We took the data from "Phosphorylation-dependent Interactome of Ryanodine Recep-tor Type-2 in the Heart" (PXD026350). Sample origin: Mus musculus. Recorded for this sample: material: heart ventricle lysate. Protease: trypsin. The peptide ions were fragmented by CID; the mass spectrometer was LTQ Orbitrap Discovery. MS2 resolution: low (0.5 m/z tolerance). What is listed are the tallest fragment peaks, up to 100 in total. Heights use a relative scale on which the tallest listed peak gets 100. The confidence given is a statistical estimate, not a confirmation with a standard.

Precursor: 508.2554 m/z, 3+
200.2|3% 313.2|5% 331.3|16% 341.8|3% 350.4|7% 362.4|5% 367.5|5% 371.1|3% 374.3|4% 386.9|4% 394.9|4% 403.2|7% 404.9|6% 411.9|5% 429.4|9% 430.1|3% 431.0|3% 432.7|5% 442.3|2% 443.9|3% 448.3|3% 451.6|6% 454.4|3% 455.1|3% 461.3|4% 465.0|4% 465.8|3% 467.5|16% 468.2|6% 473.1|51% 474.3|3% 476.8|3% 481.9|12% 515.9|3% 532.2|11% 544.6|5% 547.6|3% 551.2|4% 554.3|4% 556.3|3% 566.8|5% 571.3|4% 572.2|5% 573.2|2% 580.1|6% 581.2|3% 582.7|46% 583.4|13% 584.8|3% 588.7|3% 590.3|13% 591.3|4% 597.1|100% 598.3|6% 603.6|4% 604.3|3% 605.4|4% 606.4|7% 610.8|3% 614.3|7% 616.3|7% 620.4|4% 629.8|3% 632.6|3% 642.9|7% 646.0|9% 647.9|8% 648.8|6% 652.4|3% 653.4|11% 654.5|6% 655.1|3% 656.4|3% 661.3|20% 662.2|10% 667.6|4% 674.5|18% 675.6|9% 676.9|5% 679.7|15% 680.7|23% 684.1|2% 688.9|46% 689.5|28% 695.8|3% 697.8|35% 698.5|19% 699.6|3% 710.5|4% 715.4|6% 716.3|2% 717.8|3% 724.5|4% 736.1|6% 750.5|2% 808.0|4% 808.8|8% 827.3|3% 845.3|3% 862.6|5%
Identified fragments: y5 = 616.3, y6 +V = 715.4, y7 +F = 862.6, y8++ +A = 467.5, b2 +[+57.0215]-RC[+57.0215] = 374.3, b4 +SE = 590.3, b5 +A = 661.3, b9++ = 597.1, b11++ +PS = 688.9, y6-NH3 = 698.5, b5++ or y3 = 331.3, b8++ or y9++ = 532.2, b4 iso1 = 591.3, b5 iso1 = 662.2, y6-NH3 iso1 = 699.6, y6 iso1 = 716.3
Peptide: [+57.0215]-RC[+57.0215]SEAFVREPSK
Reliability: 70%